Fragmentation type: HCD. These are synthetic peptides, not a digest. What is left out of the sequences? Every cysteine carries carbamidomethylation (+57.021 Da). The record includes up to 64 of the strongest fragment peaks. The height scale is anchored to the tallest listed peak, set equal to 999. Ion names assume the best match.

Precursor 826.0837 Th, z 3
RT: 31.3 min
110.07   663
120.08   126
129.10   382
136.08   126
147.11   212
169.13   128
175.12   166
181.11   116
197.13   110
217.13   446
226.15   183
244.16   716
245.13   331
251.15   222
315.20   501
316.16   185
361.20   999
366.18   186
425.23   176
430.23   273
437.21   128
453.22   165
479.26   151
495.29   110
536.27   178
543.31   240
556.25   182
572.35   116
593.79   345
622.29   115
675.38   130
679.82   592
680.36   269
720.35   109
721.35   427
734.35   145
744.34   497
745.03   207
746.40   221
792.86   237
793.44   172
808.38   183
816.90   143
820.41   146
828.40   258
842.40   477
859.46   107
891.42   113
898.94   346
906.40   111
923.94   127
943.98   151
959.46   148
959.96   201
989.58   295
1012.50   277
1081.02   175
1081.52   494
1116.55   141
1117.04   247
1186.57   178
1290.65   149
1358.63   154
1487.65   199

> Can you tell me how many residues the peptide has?
Residue count: 22.

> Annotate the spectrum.
y1 = 147.11 | y2 = 244.16 | y3 = 315.20 | y4 = 430.23 | y5 = 543.31 | y7 = 793.44 | y9 = 989.58 | y9++ = 495.29 | y12 = 1290.65 | y17++ = 943.98 | y18++ = 1012.50 | y19++ = 1081.02 | y20++ = 1116.55 | b2 = 245.13 | b3 = 316.16 | b4 = 453.22 | b6 = 746.40 | b7 = 859.46 | b9++ = 536.27 | b10 = 1186.57 | b10++ = 593.79 | b12 = 1358.63 | b12++ = 679.82 | b13 = 1487.65 | b13++ = 744.34 | b14++ = 792.86 | b15++ = 842.40 | b16++ = 898.94 | b19++ = 1081.52 | b20++ = 1117.04 | y1-H2O = 129.10 | y2-H2O = 226.15 | a2 = 217.13 | a4 = 425.23 | parent-NH3+++ = 820.41 | internal PV-CO = 169.13 | internal PV = 197.13 | internal LH = 251.15 | internal HLD = 366.18 | internal HLDA = 437.21 | internal PVLHLD = 675.38 | imm(H) = 110.07 | imm(F) = 120.08

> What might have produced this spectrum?
PFAHHRLPDDGDEPVLHLDAPK
Estimated probability: 0.99

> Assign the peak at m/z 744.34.
m/z 744.34 represents b13++, namely the first 13 residues (PFAHHRLPDDGDE), charge 2+.

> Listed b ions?
b2, b3, b4, b6, b7, b9, b10, b12, b13, b14, b15, b16, b19 and b20.